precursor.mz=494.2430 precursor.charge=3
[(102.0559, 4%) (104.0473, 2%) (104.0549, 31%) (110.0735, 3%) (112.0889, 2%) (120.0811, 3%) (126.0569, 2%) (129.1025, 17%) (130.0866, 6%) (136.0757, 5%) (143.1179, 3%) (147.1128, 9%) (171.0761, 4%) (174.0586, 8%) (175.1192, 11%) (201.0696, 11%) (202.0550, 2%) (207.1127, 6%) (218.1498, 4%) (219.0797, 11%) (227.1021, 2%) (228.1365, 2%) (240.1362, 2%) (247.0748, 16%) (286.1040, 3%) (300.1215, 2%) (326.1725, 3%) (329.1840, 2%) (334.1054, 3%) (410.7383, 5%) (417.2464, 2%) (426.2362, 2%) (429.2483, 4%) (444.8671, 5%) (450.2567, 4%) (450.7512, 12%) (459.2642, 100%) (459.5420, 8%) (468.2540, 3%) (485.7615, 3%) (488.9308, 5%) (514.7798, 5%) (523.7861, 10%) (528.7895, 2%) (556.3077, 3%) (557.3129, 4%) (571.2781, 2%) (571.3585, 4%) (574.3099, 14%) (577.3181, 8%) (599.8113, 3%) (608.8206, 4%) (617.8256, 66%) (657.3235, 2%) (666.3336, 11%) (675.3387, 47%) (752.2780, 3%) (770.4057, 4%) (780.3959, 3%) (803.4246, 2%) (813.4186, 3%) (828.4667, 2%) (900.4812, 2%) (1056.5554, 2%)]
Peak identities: 102.0559 [Imm-E]; 104.0549 [Imm-M]; 136.0757 [Imm-Y]; 175.1192 [y1]; 219.0797 [a2]; 227.1021 [int EP]; 247.0748 [b2]; 334.1054 [b3]; 410.7383 [y6^2+]; 450.2567 [y7-H2O^2+]; 450.7512 [y7-NH3^2+]; 459.2642 [y7^2+]; 514.7798 [y8-H2O^2+]; 523.7861 [y8^2+]; 574.3099 [y9^2+]; 608.8206 [y10-H2O^2+]; 617.8256 [y10^2+]; 666.3336 [y11-H2O^2+]; 675.3387 [y11^2+]
Plausible peptides:
#1 MDSTEPPYSQK[+42.0470]R (confidence 85%)
#2 something unlisted (confidence 15%)
Mass error: +3.0 ppm; Explained intensity: 67%

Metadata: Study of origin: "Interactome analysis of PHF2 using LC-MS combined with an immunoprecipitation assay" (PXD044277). The material is from Homo sapiens. Sample conditions: strain: HepG2; material: cells; genotype: overexpression of Flag/SBP-tagged PHF2; extract: anti-Flag affinity pull-down; treatment: bait: Flag/SBP-PHF2. The digestion used trypsin. Mass spectrometer: Q Exactive. Fragmentation method: HCD.